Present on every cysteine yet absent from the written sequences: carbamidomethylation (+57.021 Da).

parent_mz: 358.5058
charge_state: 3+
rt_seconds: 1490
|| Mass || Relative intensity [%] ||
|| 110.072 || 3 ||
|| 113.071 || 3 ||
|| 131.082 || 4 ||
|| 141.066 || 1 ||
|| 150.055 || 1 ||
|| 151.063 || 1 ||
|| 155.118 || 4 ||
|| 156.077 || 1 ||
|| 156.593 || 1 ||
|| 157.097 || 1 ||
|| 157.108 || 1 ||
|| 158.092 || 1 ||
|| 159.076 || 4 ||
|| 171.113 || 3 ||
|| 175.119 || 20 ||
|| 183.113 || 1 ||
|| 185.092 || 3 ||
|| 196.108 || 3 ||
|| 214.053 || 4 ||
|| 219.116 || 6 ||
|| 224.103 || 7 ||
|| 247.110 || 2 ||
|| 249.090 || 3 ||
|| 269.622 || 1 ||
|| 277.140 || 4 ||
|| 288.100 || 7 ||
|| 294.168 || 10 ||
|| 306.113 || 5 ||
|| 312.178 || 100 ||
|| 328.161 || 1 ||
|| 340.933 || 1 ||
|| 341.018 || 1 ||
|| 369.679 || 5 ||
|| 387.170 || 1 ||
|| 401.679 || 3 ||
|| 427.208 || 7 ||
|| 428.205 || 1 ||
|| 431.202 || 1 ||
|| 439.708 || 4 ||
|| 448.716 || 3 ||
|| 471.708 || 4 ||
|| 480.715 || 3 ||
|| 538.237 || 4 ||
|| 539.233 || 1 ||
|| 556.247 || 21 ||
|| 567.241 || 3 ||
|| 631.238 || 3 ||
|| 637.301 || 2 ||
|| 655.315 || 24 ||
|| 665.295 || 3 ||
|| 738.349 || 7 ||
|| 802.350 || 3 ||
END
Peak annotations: 175.119: y1+ +R, 312.178: y2+ +H, 156.593: y2++, 427.208: y3+ +D, 556.247: y4+ +E, 655.315: y5+ +V, 328.161: y5++, 802.350: y6+ +M[+15.9949], 401.679: y6++, 480.715: y8++ +GT, 171.113: b2+ +IG, 157.108: y1-H2O+, 158.092: y1-NH3+, 294.168: y2-H2O+, 538.237: y4-H2O+, 269.622: y4-H2O++, 637.301: y5-H2O+, 738.349: y6-CH4SO+, 369.679: y6-CH4SO++, 448.716: y8-CH4SO++, 471.708: y8-H2O++, 131.082: internal GT-CO, 141.066: internal GT-H2O, 159.076: internal GT, 219.116: internal M[+15.9949]V-CO, 247.110: internal M[+15.9949]V, 249.090: internal TM[+15.9949], 288.100: internal GTM[+15.9949]-H2O, 306.113: internal GTM[+15.9949], 110.072: H immonium
Sequence: IGTM[+15.9949]VEDHR [0.99]
Precursor error: -1.5 ppm; Backbone bonds with an ion: 8 of 8; Protein match: Zinc finger protein 562 (ZNF562, Q6V9R5); Position in protein: 25-33; Order not fixed by the main ion series: none

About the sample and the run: The origin of the sample is Homo sapiens. Proteolytic enzyme: trypsin. Ion dissociation was performed by HCD.